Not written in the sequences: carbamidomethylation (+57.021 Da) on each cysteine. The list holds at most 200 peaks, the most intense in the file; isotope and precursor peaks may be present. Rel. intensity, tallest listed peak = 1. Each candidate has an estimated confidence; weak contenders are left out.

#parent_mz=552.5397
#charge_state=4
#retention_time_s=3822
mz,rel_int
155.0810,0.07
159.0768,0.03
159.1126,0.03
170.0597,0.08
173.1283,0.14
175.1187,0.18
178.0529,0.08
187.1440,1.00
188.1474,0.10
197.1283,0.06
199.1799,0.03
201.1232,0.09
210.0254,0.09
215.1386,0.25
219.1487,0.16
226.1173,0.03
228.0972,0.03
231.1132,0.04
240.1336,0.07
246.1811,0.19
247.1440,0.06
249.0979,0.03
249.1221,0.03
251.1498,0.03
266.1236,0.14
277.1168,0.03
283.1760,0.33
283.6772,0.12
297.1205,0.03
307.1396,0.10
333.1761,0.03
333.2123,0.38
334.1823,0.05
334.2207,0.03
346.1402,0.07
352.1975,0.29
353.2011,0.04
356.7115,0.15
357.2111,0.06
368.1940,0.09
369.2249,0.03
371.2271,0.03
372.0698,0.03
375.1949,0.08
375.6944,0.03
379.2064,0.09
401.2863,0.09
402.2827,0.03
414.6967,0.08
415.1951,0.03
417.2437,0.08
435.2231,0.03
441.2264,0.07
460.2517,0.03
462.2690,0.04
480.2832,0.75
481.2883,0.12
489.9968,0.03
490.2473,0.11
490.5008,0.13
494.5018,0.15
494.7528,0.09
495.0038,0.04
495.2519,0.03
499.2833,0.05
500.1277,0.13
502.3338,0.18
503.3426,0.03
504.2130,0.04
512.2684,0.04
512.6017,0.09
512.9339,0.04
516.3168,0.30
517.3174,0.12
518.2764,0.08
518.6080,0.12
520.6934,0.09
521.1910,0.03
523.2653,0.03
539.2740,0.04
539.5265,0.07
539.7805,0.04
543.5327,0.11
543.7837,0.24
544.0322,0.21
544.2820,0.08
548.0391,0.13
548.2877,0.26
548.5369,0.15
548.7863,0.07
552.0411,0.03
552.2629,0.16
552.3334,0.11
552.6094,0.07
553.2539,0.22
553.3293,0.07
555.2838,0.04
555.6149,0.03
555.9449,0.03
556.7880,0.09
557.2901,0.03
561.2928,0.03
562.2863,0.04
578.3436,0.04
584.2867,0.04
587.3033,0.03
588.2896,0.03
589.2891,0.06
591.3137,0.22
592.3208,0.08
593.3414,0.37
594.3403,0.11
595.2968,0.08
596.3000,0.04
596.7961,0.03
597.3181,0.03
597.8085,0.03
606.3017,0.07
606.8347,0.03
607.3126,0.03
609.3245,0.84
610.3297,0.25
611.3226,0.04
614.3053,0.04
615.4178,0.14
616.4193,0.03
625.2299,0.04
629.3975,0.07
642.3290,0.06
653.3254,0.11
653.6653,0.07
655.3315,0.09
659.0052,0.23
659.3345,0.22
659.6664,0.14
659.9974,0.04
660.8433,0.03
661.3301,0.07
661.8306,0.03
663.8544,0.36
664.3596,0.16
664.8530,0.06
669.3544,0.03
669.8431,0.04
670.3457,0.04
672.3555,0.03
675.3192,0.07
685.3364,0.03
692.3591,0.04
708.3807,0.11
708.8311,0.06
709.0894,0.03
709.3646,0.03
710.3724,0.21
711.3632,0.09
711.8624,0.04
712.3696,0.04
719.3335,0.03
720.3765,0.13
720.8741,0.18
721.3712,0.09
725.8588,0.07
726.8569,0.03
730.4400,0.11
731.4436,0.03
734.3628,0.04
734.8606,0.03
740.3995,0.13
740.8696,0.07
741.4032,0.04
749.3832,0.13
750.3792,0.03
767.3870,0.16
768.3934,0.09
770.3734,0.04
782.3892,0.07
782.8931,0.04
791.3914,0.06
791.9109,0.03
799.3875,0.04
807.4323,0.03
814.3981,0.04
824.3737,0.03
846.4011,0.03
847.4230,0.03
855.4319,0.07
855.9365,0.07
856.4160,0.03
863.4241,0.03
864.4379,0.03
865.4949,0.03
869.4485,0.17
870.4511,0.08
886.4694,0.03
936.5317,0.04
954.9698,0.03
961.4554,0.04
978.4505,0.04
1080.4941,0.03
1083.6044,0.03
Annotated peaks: y2 +VK at 246.1811; y3 +S at 333.2123; y4 +F at 480.2832; y5 +E at 609.3245; y6 +T at 710.3724; y7 +G at 767.3870; y8^2 +N at 441.2264; y12^2 at 669.8431; y13^2 +E at 734.3628; b2 +TL at 215.1386; b3 +H at 352.1975; b5 +QI at 593.3414; b6 +F at 740.3995; b7 +E at 869.4485; b7^2 at 435.2231; b8^2 +K at 499.2833; b11^2 +LTD at 663.8544; b12^2 +N at 720.8741; b13^2 +G at 749.3832; b15^2 +TE at 864.4379; y4-18 at 462.2690; y5-18 at 591.3137; y6-18 at 692.3591; y7-18^2 at 375.1949; y8-18 at 863.4241; y9-18 at 978.4505; y10-17 at 1080.4941; y12-18^2 at 660.8433; y12-17^2 at 661.3301; y13-17^2 at 725.8588; y14-17^2 at 799.3875; b2-18 at 197.1283; b3-18 at 334.1823; b11-17^2 at 655.3315; b13-17^2 at 740.8696; b14-17^2 at 791.3914; b15-18^2 at 855.4319; a2 at 187.1440; prec-18^4 at 548.0391; prec-17^4 at 548.2877; internal GT at 159.0768; internal FE-28 at 249.1221; internal LH at 251.1498; internal HQ at 266.1236; internal FE at 277.1168; internal EKL at 371.2271; internal LHQ at 379.2064; a2 isotope at 188.1474; b3 isotope at 353.2011; y7-18^2 isotope at 375.6944; y4 isotope at 481.2883; prec-17^4 isotope at 548.5369; prec-17^4 2nd isotope at 548.7863; y5-18 isotope at 592.3208; b5 isotope at 594.3403; y5 isotope at 610.3297; y12-17^2 isotope at 661.8306; b11^2 isotope at 664.3596; y12^2 isotope at 670.3457; b12^2 isotope at 721.3712; y13^2 isotope at 734.8606; b6 isotope at 741.4032; y7 isotope at 768.3934; b15-18^2 isotope at 855.9365; b7 isotope at 870.4511
Ranking:
#1 TLHQIFEKLTDNGTEFSVK (99%)
PTMs: none
Molecular formula: C99H155N25O32
Precursor error: +1.2 ppm
Cleavages seen: 13 of 18
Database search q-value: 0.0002
From protein: Kinesin-like protein KIF11 (KIF11, P52732)
Protein positions: 139-157
Species: Homo sapiens

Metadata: Derived from Homo sapiens. Conditions of this sample: strain: HEK293T; material: cells; genotype: FLAG-KAP1 overexpression. Peptides were generated by digestion with trypsin. The peptide ions were fragmented by HCD; the mass spectrometer was Q Exactive.